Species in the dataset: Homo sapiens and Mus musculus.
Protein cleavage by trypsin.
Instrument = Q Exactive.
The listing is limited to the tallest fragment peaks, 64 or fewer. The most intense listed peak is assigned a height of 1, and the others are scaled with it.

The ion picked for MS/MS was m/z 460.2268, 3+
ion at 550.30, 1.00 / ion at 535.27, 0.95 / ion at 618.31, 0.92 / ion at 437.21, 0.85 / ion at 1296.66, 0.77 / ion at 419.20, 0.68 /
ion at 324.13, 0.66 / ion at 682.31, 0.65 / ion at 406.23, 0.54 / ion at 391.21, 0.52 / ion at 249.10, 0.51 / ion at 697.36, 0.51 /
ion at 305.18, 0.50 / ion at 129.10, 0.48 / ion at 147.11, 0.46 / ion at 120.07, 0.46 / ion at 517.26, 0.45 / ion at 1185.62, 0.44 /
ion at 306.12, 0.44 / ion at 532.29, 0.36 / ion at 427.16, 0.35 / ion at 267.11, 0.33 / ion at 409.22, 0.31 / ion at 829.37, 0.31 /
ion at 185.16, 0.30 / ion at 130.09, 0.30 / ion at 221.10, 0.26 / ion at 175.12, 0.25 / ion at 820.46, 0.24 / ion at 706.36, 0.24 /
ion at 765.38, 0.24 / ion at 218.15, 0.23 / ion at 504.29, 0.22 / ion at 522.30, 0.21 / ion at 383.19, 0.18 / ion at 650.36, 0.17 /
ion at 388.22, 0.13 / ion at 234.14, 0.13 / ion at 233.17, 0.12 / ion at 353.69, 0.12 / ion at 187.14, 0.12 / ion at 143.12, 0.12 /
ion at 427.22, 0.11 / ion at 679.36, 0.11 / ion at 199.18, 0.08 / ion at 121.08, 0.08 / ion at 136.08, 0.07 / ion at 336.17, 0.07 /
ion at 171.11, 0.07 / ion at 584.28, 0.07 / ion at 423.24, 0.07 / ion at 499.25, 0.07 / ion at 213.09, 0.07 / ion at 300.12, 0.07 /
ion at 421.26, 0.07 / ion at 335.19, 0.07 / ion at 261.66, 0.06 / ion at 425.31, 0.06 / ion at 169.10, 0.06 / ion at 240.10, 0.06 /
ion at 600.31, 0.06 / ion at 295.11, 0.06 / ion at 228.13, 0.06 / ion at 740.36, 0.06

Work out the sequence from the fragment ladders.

The neutral mass is 1377.659 Da for the 3+ precursor at m/z 460.2268.

y series (read from the C-terminus; start 19.018, water plus a proton):
y1 147.11: +128.09 = K
y2 218.15: +71.04 = A
y3 305.18: +87.03 = S
y4 406.23: +101.05 = T
y5 535.27: +129.04 = E
y6 682.31: +147.04 = M(+15.99)
y7 829.37: +147.06 = F
Last y ion to MH+: 549.30 = an unassigned stretch

b ions read from the N-terminal end; the starting point is a proton (1.007):
b2 267.11: +266.10 = possibly E + H
b3 324.13: +57.02 = G
b4 437.21: +113.08 = L/I
b5 550.30: +113.09 = L/I
b6 697.36: +147.06 = F

The steps fix [266.10]GLLFM(+15.99)ETSAK, where a mass stands for residues that they leave open. L is written for L/I.

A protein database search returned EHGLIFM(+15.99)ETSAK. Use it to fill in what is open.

266.10 Da is EH, whose residues add up to 266.102.
Peptide mass: 1377.660 Da (calculated).

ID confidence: 99%
Peak labels: {"y1 +K": 147.11, "y2 +A": 218.15, "y3 +S": 305.18, "y4 +T": 406.23, "y5 +E": 535.27, "y6 +M(+15.99)": 682.31, "y7 +F": 829.37, "b2 +EH": 267.11, "b3 +G": 324.13, "b4 +L": 437.21, "b5 +I": 550.30, "b6 +F": 697.36, "y1-H2O": 129.10, "y1-NH3": 130.09, "y4-H2O": 388.22, "y5-H2O": 517.26, "y6-CH4SO": 618.31, "y7-CH4SO": 765.38, "y11-CH4SO": 1185.62, "b2-H2O": 249.10, "b3-H2O": 306.12, "b4-H2O": 419.20, "b5-H2O": 532.29, "b6-H2O": 679.36, "a4": 409.22, "a5": 522.30, "internal-GL-CO": 143.12, "internal-GL": 171.11, "internal-FM(+15.99)": 295.11, "internal-HGLI": 421.26}